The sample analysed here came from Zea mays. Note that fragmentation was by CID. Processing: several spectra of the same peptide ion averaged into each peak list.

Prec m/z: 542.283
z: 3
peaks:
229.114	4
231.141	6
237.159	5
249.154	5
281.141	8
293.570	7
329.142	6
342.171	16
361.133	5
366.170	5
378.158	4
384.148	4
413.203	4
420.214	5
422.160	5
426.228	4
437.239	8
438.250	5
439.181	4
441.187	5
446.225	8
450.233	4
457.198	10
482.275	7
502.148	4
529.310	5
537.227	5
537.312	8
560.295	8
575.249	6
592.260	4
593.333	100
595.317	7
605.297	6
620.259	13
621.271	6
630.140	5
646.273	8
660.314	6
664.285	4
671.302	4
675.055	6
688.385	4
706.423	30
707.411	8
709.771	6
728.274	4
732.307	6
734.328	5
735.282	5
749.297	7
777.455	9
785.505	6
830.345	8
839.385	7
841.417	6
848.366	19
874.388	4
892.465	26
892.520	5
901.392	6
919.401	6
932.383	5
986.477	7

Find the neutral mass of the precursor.
That works out to 1623.827 Da: (m/z − 1.00728) × 3.

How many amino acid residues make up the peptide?
The peptide has 16 residues.

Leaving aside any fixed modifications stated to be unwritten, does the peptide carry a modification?
No, none.

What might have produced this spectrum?
VGGAGDYLDAIGVYVR [confident]

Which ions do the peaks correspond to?
229.114 int. LD, 342.171 b5, 420.214 y3-17, 437.239 y3, 439.181 b6-18, 457.198 b6, 592.260 a7, 593.333 y5, 620.259 b7, 621.271 b7 M+1, 706.423 y6, 777.455 y7, 830.345 b9-18, 848.366 b9, 892.465 y8, 901.392 b10-18, 919.401 b10

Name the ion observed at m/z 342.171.
The peak at m/z 342.171 is b5: the first 5 residues (VGGAG), charge 1+.

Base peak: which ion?
The peak at m/z 593.333 is the ion y5, which here means the last 5 residues (GVYVR), charge 1+.

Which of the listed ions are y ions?
y3, y5, y6, y7 and y8.

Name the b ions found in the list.
b5, b6, b7, b9 and b10.